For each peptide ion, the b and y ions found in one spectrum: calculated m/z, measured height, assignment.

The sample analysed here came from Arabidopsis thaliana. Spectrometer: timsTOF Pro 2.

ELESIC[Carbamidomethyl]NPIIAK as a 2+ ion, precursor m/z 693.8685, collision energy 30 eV
243.1339 ... 44.3 [b2]
331.2340 ... 35.3 [y3]
459.2086 ... 67.9 [b4]
541.3708 ... 18.6 [y5]
572.2926 ... 38.0 [b5]
655.4138 ... 38.9 [y6]
815.4444 ... 100.0 [y7]
928.5284 ... 20.8 [y8]
943.4189 ... 31.2 [b8]
1015.5605 ... 18.1 [y9]
1056.5031 ... 29.0 [b9]
1144.6030 ... 35.7 [y10]

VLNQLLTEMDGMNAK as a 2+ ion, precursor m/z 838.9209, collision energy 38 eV
327.2027 ... 35.9 [b3]
332.1928 ... 69.0 [y3]
455.2613 ... 52.7 [b4]
520.2548 ... 100.0 [y5]
568.3453 ... 88.0 [b5]
635.2817 ... 59.8 [y6]
681.4294 ... 4.9 [b6]
766.3222 ... 10.9 [y7]
895.3648 ... 47.3 [y8]
911.5197 ... 37.0 [b8]
996.4125 ... 59.2 [y9]
1109.4966 ... 68.5 [y10]
1222.5806 ... 47.3 [y11]

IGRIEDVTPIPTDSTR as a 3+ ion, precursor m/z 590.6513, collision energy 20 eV
338.6667 ... 100.0 [y6++]
442.7455 ... 58.8 [b8++]
443.7351 ... 49.4 [y8++]
478.2256 ... 4.9 [y4]
491.2718 ... 64.3 [b9++]
547.8138 ... 86.3 [b10++]
676.3260 ... 48.3 [y6]
783.4359 ... 42.8 [b7]
789.4101 ... 38.5 [y7]
884.4836 ... 42.3 [b8]
886.4629 ... 47.2 [y8]
1094.6205 ... 36.3 [b10]

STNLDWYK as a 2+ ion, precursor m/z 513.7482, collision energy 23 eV
310.1761 ... 75.2 [y2]
496.2554 ... 100.0 [y3]
611.2824 ... 54.4 [y4]
717.3203 ... 33.2 [b6]
724.3665 ... 45.0 [y5]
838.4094 ... 64.4 [y6]
880.3835 ... 39.6 [b7]
939.4570 ... 39.1 [y7]

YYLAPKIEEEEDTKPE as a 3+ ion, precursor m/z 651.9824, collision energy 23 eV
245.1132 ... 49.0 [y2]
327.1339 ... 33.8 [b2]
440.2180 ... 100.0 [b3]
474.2558 ... 49.0 [y4]
511.2551 ... 61.8 [b4]
554.2897 ... 28.9 [b9++]
589.2828 ... 42.7 [y5]
618.8110 ... 40.2 [b10++]
718.3254 ... 23.5 [y6]
722.3461 ... 59.3 [y12++]
757.8647 ... 53.9 [y13++]
814.4067 ... 61.3 [y14++]
895.9384 ... 83.8 [y15++]
1107.5721 ... 39.2 [b9]
1236.6146 ... 29.9 [b10]

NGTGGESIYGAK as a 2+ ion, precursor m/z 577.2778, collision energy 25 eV
275.1714 ... 44.9 [y3]
438.2347 ... 40.9 [y4]
638.3508 ... 100.0 [y6]
824.4149 ... 65.3 [y8]
881.4363 ... 85.1 [y9]
1007.4429 ... 42.5 [b11]

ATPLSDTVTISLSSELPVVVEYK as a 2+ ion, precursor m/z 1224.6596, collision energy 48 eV
310.1761 ... 70.6 [y2]
439.2187 ... 90.4 [y3]
470.2609 ... 44.1 [b5]
538.2872 ... 32.3 [y4]
637.3555 ... 67.6 [y5]
686.3356 ... 57.4 [b7]
785.4040 ... 100.0 [b8]
833.4767 ... 76.5 [y7]
886.4517 ... 24.3 [b9]
946.5608 ... 46.3 [y8]
999.5357 ... 30.9 [b10]
1075.6034 ... 16.9 [y9]
1086.5677 ... 64.0 [b11]
1162.6354 ... 43.4 [y10]
1249.6675 ... 30.2 [y11]
1286.6838 ... 27.9 [b13]
1449.7836 ... 69.9 [y13]
1502.7584 ... 44.8 [b15]
1615.8425 ... 72.1 [b16]

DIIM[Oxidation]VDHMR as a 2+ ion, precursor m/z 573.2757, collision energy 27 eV
443.2184 ... 70.8 [y3]
489.2378 ... 55.8 [b4]
558.2453 ... 60.2 [y4]
657.3137 ... 74.3 [y5]
804.3491 ... 45.1 [y6]
917.4332 ... 100.0 [y7]

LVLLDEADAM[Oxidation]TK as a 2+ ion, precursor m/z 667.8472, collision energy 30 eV
326.2438 ... 90.1 [b3]
439.3279 ... 19.7 [b4]
466.2330 ... 71.1 [y4]
554.3548 ... 62.0 [b5]
581.2599 ... 100.0 [y5]
652.2971 ... 78.9 [y6]
781.3397 ... 43.0 [y7]
896.3666 ... 70.4 [y8]
1009.4507 ... 55.6 [y9]
1122.5347 ... 42.3 [y10]

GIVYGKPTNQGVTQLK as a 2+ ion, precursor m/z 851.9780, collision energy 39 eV
270.1812 ... 57.9 [b3]
433.2445 ... 84.3 [b4]
489.3031 ... 39.6 [y4]
588.3715 ... 64.8 [y5]
645.3930 ... 62.9 [y6]
988.5422 ... 33.3 [y9]
1085.5950 ... 100.0 [y10]
1115.5844 ... 37.7 [b11]
1213.6899 ... 62.3 [y11]
1270.7114 ... 55.3 [y12]
1532.8431 ... 39.0 [y14]

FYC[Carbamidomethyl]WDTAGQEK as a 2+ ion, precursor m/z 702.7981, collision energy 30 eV
311.1390 ... 81.7 [b2]
461.2354 ... 48.4 [y4]
471.1697 ... 73.9 [b3]
532.2726 ... 62.7 [y5]
633.3203 ... 75.8 [y6]
748.3472 ... 91.5 [y7]
873.3236 ... 52.9 [b6]
934.4265 ... 100.0 [y8]
944.3607 ... 61.4 [b7]
1094.4572 ... 74.5 [y9]
1257.5205 ... 5.9 [y10]
1258.4834 ... 40.5 [b10]

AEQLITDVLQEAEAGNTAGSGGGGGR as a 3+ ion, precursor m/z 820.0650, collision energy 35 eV
329.1456 ... 41.2 [b3]
442.2296 ... 59.7 [b4]
460.2263 ... 30.3 [y6]
509.7367 ... 100.0 [y13++]
547.2583 ... 27.5 [y7]
555.3137 ... 73.4 [b5]
574.2580 ... 74.4 [y14++]
604.2798 ... 65.4 [y8]
656.3614 ... 25.1 [b6]
675.3169 ... 40.7 [y9]
771.3883 ... 98.6 [b7]
776.3646 ... 41.7 [y10]
794.8691 ... 63.5 [y18++]
870.4567 ... 38.9 [b8]
890.4075 ... 15.2 [y11]
947.4290 ... 34.1 [y12]
983.5408 ... 30.3 [b9]
1018.4661 ... 42.7 [y13]
1111.5994 ... 21.3 [b10]
1147.5087 ... 34.6 [y14]
1218.5458 ... 37.0 [y15]
1240.6420 ... 75.8 [b11]
1347.5884 ... 17.5 [y16]
1568.7803 ... 41.7 [b15]

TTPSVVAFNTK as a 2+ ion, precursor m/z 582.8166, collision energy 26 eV
387.1874 ... 45.9 [b4]
580.3090 ... 100.0 [y5]
778.4457 ... 67.3 [y7]
865.4778 ... 64.2 [y8]
962.5306 ... 22.6 [y9]